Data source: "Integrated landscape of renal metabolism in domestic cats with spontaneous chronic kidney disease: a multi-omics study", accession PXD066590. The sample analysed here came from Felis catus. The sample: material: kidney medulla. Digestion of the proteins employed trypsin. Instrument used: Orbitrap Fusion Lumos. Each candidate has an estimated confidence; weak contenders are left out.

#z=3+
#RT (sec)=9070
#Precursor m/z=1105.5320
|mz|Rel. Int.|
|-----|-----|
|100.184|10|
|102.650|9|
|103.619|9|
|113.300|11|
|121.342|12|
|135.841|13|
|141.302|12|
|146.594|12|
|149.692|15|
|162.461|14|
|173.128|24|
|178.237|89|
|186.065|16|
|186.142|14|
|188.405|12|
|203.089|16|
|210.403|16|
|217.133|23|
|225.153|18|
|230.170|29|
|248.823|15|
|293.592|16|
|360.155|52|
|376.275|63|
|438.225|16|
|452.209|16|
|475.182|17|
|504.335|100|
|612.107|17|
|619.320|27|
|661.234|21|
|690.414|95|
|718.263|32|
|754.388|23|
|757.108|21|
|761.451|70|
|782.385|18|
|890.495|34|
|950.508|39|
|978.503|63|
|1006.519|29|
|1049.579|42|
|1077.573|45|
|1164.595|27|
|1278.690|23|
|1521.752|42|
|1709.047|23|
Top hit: SFIRDYPVVSIEDPFDQDDWEAWQK[TMT6plex] (confidence 0.90)
Mods: a TMT 6/10/11-plex tag on K25 | Theoretical neutral mass: 3313.5771 Da | Matched intensity: 60% | Protein match: phosphopyruvate hydratase (ENO1, A0ABI8AHC4) | Protein's organism: Felis catus | Neutral mass: 3313.574 Da | Order not fixed by the main ion series: S1-D5, P7-V8, I11-D13, P14-W20
Interpreted peaks: 230.17 = cleaved tag, 360.16 = int. DPF, 376.28 = y1, 475.18 = int. DPFD, 504.34 = y2, 619.32 = b5, 690.41 = y3, 718.26 = int. PFDQDD, 754.39 = a6, 761.45 = y4, 782.39 = b6, 890.50 = y5, 950.51 = a8, 978.50 = b8, 1049.58 = a9, 1077.57 = b9, 1164.60 = b10, 1521.75 = b13